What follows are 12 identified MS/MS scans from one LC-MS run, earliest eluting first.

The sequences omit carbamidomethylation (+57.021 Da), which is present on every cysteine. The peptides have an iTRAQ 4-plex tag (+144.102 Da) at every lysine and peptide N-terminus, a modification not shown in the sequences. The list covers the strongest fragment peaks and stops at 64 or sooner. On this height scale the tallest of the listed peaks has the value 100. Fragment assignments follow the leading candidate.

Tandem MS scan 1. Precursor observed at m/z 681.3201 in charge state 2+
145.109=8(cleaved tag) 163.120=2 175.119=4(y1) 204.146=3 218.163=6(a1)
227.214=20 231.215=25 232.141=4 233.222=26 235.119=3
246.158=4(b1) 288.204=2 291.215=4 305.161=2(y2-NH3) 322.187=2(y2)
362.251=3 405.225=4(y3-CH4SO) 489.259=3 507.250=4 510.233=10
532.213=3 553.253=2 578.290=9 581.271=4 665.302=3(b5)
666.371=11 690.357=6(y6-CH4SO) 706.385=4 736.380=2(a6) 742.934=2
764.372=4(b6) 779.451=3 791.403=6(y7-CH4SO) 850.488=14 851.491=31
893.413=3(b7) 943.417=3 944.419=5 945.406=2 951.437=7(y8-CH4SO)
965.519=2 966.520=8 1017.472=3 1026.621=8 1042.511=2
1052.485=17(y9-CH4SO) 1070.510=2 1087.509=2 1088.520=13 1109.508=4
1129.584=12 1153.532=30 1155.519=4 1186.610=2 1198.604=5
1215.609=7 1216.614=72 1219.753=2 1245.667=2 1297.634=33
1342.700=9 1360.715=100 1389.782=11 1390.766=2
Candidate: TTCTGVEM(ox)FR
ID confidence: probable

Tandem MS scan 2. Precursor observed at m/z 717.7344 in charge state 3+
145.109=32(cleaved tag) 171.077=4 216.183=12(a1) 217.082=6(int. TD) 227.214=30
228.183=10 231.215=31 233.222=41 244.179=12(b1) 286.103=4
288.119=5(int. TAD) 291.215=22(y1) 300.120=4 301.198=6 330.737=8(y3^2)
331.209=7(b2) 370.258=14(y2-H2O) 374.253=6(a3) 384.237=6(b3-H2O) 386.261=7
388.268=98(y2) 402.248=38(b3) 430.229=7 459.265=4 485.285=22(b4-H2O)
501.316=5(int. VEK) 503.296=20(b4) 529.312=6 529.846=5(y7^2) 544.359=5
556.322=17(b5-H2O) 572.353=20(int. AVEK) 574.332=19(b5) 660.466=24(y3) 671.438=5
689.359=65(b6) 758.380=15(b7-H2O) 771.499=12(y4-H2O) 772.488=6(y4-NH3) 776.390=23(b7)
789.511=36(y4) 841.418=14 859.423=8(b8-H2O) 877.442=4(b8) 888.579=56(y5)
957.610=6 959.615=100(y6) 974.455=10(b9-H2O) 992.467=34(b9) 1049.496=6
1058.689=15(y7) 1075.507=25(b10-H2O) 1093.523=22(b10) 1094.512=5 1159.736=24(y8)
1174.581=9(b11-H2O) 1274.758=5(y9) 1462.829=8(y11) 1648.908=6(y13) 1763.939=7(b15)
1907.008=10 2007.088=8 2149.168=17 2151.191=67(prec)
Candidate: VSATADSTDTVAVEKPK
ID confidence: secure

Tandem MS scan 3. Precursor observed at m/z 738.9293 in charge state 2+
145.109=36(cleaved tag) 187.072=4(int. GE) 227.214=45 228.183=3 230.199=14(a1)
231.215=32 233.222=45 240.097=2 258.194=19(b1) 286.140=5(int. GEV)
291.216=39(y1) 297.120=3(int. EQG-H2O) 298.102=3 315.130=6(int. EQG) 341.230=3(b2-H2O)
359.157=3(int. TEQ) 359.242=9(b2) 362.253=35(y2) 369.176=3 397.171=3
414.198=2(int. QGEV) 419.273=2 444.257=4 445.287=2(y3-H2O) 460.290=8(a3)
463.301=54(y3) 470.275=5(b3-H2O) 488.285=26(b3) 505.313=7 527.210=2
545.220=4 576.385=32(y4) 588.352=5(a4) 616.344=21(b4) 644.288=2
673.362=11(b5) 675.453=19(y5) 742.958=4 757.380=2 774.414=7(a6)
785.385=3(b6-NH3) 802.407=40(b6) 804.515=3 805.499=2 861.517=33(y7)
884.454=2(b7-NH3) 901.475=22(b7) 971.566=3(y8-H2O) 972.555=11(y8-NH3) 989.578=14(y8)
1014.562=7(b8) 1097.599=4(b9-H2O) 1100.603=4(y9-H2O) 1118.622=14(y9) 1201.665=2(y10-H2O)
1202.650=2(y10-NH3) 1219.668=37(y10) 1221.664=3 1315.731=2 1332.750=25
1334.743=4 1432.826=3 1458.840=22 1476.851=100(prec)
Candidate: ITEQGEVITAK
ID confidence: secure

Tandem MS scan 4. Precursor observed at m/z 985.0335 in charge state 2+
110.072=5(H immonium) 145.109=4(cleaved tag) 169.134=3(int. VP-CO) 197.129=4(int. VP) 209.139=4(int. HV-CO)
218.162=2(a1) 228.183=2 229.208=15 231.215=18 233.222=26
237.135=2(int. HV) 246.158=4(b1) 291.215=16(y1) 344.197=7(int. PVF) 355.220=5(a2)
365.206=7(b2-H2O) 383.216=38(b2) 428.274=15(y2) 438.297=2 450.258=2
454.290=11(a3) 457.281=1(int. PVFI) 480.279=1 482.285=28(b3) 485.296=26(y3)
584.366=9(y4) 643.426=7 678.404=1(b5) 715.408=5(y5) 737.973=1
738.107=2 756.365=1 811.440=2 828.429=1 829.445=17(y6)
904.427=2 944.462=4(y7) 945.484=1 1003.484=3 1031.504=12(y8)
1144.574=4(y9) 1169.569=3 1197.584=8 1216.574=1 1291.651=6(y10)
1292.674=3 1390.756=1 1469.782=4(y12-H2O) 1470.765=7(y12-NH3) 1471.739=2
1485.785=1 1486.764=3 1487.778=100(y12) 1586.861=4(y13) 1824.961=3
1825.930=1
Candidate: THVPVFISDNMVGHK
ID confidence: secure

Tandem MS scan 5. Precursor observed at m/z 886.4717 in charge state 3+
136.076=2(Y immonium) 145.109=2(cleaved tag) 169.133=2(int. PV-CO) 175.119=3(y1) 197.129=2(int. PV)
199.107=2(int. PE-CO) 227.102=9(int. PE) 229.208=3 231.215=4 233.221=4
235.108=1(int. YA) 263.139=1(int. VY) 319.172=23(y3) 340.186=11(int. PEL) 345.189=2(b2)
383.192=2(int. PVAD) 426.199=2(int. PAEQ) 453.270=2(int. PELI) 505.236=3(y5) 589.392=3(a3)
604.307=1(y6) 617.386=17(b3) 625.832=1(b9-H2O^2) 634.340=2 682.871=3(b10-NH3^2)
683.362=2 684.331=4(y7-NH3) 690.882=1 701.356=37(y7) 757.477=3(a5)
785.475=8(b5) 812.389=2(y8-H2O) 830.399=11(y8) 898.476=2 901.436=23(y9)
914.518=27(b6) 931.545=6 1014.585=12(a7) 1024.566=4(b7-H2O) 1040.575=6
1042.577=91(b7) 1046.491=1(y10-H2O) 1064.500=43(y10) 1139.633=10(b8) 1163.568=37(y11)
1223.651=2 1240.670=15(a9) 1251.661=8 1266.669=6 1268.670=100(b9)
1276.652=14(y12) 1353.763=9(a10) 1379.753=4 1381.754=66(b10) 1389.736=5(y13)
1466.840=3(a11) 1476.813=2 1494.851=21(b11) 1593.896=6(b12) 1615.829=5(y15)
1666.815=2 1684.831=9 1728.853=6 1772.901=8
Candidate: AEKPAEQPELIVYAEPVADGSR
ID confidence: secure

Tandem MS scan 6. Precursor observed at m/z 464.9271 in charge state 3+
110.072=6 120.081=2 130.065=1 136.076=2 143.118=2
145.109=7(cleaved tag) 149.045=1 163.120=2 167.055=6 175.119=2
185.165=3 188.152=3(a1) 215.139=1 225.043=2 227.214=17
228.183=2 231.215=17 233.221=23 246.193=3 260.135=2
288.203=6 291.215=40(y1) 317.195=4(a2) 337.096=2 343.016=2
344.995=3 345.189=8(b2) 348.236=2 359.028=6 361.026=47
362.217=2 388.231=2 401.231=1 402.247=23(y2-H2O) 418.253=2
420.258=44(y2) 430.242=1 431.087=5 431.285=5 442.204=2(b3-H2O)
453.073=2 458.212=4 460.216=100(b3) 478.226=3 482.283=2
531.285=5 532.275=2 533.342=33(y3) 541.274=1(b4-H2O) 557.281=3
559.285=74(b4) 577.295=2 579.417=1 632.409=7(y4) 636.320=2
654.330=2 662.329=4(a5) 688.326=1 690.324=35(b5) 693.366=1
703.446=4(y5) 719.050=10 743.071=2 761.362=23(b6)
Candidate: AEDVMAVIEK
ID confidence: secure

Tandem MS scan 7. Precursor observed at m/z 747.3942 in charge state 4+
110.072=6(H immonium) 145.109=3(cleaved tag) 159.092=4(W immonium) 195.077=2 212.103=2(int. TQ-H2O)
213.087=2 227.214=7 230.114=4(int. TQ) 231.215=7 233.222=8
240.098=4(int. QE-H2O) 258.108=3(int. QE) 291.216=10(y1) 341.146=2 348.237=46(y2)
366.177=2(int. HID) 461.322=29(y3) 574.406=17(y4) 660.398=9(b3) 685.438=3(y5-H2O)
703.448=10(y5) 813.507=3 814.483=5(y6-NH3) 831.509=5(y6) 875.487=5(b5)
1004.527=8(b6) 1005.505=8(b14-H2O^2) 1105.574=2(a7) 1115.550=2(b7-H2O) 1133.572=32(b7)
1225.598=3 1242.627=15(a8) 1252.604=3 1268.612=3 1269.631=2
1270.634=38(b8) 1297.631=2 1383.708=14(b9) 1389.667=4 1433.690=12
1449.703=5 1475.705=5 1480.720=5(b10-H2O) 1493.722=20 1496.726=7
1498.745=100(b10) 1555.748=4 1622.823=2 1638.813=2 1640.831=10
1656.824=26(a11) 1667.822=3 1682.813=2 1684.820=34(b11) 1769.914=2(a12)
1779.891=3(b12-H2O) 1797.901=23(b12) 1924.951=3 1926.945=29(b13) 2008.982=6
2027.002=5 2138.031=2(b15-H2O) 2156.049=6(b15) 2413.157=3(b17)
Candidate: QKDTNEEHIDWLETQQELIGK
ID confidence: secure

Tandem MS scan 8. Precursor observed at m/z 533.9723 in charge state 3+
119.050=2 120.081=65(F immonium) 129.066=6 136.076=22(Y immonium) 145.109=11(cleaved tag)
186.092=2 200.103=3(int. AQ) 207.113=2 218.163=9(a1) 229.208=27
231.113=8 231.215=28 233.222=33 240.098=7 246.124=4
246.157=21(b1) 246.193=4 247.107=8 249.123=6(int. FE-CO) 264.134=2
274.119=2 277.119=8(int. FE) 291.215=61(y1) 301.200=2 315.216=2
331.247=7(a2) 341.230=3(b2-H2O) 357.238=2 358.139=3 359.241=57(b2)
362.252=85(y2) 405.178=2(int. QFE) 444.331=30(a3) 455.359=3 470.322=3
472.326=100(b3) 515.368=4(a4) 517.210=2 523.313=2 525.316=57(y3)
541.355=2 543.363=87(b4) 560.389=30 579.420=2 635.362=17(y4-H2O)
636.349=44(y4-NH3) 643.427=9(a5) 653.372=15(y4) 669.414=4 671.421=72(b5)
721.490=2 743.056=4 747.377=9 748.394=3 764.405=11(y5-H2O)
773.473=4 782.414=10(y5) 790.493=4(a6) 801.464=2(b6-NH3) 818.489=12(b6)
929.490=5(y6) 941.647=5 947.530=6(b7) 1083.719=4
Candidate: TLLAQFEQYAK
ID confidence: secure

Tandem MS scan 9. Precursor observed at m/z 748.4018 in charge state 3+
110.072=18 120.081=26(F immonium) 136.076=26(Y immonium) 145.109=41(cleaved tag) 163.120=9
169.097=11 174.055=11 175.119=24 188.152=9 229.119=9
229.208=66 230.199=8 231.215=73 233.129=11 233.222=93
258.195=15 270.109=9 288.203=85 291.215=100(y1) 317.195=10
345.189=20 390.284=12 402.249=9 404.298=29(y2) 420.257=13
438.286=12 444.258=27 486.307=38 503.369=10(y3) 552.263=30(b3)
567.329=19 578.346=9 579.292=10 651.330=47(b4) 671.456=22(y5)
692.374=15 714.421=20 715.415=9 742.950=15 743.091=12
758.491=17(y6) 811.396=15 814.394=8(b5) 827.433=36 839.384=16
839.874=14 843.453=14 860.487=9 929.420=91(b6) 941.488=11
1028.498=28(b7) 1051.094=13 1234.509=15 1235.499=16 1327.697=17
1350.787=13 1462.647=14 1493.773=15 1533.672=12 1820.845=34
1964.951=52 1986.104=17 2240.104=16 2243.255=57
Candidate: MEFVYDVAESAVSPAVIK
ID confidence: secure

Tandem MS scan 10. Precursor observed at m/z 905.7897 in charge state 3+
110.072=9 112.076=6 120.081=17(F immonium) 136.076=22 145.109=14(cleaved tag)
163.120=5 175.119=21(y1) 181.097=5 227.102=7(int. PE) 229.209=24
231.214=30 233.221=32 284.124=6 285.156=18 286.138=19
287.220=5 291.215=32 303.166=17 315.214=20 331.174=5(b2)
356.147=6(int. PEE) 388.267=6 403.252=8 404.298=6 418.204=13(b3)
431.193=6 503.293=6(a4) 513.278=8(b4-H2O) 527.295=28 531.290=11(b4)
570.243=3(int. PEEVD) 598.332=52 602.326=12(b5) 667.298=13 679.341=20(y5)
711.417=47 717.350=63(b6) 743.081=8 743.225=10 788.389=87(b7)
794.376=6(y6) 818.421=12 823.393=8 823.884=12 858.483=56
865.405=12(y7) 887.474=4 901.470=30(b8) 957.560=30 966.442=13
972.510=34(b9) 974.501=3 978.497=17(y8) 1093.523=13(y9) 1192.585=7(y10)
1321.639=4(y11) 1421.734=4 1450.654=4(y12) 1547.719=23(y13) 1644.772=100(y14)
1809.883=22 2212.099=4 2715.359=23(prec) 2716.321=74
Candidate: GESIADALAVPPEEVDIADIEFDR
ID confidence: secure

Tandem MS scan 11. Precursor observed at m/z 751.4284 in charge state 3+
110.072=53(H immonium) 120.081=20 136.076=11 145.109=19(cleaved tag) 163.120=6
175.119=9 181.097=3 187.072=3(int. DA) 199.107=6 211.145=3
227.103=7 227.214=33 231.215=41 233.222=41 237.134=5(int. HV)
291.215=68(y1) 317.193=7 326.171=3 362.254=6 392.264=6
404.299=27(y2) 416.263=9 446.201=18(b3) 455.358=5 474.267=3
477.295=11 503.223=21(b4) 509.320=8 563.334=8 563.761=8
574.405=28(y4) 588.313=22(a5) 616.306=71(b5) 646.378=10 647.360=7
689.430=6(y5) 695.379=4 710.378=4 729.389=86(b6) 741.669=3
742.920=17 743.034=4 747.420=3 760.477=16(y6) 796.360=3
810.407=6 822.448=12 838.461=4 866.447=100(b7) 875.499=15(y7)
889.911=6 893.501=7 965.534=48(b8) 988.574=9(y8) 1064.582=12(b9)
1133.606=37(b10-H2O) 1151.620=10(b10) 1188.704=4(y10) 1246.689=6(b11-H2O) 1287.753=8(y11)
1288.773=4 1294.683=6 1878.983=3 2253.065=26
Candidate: ADDGLIHVVSLLDADGLIK
ID confidence: secure

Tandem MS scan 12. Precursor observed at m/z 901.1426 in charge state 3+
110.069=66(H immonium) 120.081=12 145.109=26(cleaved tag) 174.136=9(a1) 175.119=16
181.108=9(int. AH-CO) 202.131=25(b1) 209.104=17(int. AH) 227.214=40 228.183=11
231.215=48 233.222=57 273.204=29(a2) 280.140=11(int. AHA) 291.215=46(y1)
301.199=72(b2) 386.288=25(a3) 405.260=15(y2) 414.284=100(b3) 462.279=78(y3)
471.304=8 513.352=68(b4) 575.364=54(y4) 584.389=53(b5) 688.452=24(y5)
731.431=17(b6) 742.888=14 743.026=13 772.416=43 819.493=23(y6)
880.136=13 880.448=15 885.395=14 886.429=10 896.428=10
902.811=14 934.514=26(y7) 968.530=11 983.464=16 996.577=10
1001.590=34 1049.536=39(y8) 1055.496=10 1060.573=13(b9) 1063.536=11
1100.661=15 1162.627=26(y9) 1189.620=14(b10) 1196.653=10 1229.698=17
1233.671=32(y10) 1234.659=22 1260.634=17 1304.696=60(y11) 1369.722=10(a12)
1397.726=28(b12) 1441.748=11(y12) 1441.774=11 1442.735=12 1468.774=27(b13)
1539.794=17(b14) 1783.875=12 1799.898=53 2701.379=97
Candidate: GVIVAM(ox)TLDEAHAAIDDMLLGNK
ID confidence: secure

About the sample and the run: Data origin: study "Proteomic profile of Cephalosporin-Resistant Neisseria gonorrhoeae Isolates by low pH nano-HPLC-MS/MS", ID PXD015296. Taxonomy: Neisseria gonorrhoeae. Sample conditions: material: cells; medium: GC agar; time: 20 h growth; extract: whole-cell lysate, tryptic peptides; itraq channels: reference strain ATCC 49226 (114) and three cephalosporin-resistant clinical isolates (115, 116, 117). The peptides come from proteins digested with trypsin. Analysis was carried out on Q Exactive.